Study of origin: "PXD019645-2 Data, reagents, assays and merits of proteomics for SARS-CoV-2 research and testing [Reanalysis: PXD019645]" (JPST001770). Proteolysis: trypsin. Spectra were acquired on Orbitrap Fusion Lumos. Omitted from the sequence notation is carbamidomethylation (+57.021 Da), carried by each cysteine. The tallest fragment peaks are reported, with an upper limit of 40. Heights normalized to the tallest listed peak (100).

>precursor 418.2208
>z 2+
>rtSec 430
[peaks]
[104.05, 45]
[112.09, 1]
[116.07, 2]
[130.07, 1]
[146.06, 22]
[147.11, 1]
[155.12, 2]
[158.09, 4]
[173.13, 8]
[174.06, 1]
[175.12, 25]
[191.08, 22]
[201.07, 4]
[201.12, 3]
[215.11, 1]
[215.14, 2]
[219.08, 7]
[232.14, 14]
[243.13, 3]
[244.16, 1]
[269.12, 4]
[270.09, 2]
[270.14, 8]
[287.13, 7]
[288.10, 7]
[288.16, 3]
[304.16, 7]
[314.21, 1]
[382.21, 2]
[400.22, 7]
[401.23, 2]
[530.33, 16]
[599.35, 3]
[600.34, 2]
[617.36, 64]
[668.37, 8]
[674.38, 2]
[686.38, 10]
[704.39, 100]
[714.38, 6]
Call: MSSLLER
Estimated probability: 99%
Other contenders: none close
Modifications: none
Monoisotopic mass: 834.4269 Da
Mass error: +0.1 ppm
Explained intensity: 84%
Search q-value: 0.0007
Measured neutral mass: 834.427 Da
Fragment matches: 175.12: y1+, 304.16: y2+, 530.33: y4+, 617.36: y5+, 704.39: y6+, 219.08: b2+, 158.09: y1-NH3+, 287.13: y2-NH3+, 400.22: y3-NH3+, 599.35: y5-H2O+, 600.34: y5-NH3+, 686.38: y6-H2O+, 201.07: b2-H2O+, 288.10: b3-H2O+, 191.08: a2+, 173.13: SL-CO internal, 201.12: SL internal, 215.14: LE-CO internal, 243.13: LE internal, 270.14: SSL-H2O internal, 288.16: SSL internal, 314.21: SLL internal, 104.05: imm(M), 112.09: imm(R-NH3)